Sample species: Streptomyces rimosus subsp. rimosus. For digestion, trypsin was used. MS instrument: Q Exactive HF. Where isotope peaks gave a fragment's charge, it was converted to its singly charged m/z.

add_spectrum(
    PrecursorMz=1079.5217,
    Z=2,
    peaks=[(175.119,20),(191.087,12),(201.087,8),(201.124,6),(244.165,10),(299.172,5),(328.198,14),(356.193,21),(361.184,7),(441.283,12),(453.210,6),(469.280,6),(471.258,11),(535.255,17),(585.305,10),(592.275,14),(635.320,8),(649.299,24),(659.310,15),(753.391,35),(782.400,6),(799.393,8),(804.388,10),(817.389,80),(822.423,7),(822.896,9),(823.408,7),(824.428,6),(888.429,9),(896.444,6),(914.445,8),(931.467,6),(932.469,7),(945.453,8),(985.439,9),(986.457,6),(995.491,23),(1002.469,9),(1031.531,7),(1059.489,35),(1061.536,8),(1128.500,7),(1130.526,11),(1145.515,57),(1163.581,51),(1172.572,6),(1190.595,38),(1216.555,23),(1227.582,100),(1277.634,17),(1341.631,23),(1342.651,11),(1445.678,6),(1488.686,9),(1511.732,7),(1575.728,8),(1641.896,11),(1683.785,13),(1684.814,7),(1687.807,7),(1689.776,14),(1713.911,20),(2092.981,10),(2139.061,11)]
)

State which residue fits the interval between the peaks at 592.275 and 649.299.
A gap of 57.024 fits glycine (G), residue mass 57.021.

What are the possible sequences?
GLGGAINSFNPAGGGAPAGGPGM[Oxidation]SK
Estimated probability: 98%

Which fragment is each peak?
299.172 -> internal AIN; 328.198 -> a5; 356.193 -> b5; 441.283 -> a6; 469.280 -> b6; 471.258 -> y5-CH4SO; 535.255 -> y5; 585.305 -> y7-CH4SO; 592.275 -> y6; 649.299 -> y7; 753.391 -> y9-CH4SO; 817.389 -> y9; 824.428 -> y10-CH4SO; 888.429 -> y10; 914.445 -> b10-NH3; 931.467 -> b10; 932.469 -> b10 isotope; 945.453 -> y11; 985.439 -> y12-NH3; 995.491 -> y13-CH4SO; 1002.469 -> y12; 1059.489 -> y13; 1130.526 -> y14; 1163.581 -> y15-CH4SO; 1227.582 -> y15; 1277.634 -> y16-CH4SO; 1488.686 -> y17; 1511.732 -> y18-CH4SO; 1575.728 -> y18; 1689.776 -> y19

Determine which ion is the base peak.
The ion observed at m/z 1227.582 is y15. It represents the last 15 residues (PAGGGAPAGGPGMSK), charge 1+.

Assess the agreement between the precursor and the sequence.
Computed m/z 1079.5209, giving +0.7 ppm error.

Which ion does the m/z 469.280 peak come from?
The ion b6 accounts for m/z 469.280: the first 6 residues (GLGGAI), charge 1+.